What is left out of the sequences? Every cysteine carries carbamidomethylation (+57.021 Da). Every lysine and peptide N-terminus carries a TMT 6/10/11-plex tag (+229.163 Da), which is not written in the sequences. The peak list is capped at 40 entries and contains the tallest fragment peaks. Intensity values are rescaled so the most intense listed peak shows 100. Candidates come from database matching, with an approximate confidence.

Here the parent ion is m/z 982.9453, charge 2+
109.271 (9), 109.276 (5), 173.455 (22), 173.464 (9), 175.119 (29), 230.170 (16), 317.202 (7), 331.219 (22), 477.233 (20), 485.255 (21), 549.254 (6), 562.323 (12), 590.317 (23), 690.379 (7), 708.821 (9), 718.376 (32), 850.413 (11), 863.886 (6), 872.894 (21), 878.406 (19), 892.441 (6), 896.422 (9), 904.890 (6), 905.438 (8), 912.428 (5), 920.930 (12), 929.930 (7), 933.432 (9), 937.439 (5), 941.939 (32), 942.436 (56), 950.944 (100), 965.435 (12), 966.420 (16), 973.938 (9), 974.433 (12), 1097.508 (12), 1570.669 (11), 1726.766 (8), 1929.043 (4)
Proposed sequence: GM[+15.9949]DYYASGAPCTDRR (confidence 0.60)
Matched peaks:
| m/z | ion |
|---|---|
| 175.119 | y(1) |
| 331.219 | y(2) |
| 708.821 | y(12)^2+ |
| 549.254 | b(3) |
| 485.255 | b(3)-CH4SO |
| 1097.508 | b(9)-CH4SO |
| 1570.669 | b(13)-CH4SO |
| 1726.766 | b(14)-CH4SO |
| 950.944 | parent-CH4SO^2+ |
| 973.938 | parent-H2O^2+ |
| 974.433 | parent-NH3^2+ |
| 230.170 | intact tag |

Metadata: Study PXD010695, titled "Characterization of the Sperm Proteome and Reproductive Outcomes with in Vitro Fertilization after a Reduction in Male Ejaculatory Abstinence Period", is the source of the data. Sample from Homo sapiens. Recorded for this sample: material: sperm from semen; clinical group: normal. The protease here was trypsin. Mass spectrometer Orbitrap Fusion, fragmentation HCD.